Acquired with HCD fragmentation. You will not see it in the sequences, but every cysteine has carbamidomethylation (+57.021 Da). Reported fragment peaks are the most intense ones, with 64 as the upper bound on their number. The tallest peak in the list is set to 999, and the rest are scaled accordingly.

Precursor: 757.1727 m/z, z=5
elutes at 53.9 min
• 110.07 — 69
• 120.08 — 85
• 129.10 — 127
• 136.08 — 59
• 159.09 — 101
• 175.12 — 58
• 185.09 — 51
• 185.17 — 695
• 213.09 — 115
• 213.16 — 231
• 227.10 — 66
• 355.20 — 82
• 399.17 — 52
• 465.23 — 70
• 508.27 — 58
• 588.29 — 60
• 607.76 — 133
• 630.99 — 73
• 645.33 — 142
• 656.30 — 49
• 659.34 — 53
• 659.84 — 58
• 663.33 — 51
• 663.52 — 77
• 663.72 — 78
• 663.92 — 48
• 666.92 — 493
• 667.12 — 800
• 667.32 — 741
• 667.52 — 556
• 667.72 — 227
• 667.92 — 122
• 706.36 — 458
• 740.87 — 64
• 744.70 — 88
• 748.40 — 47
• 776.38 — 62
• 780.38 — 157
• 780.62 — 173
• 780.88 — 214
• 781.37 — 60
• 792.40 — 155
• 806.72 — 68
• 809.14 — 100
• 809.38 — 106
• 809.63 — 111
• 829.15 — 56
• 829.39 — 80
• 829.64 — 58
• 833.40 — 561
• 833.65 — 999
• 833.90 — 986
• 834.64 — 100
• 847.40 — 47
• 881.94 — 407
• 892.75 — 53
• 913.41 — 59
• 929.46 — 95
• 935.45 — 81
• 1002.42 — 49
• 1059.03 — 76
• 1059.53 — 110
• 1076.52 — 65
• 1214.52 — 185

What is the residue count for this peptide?
30 residues long.

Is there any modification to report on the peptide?
Yes, it is modified: cyclisation to pyroglutamate on the N-terminus.

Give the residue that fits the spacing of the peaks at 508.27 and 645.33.
The residue mass of histidine (H) is 137.06, which matches the gap of 137.06.

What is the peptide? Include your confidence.
(-17.03)-QKVIPDWKEQEWDPEKPNAYAGIFHFHFWR (almost certain)

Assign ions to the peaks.
  175.12 y1
  508.27 y3
  645.33 y4
  792.40 y5
  929.46 y6
  465.23 y6^2
  1076.52 y7
  659.34 y10^2
  740.87 y11^2
  776.38 y12^2
  630.99 y15^3
  744.70 y18^3
  806.72 y19^3
  935.45 y22^3
  833.40 b13^2
  881.94 b14^2
  588.29 b14^3
  1059.03 b17^2
  706.36 b17^3
  355.20 int. PEK
  399.17 int. PDW
  110.07 immonium H
  120.08 immonium F
  136.08 immonium Y
  159.09 immonium W
  659.84 y10^2 iso1
  833.90 b13^2 iso1
  1059.53 b17^2 iso1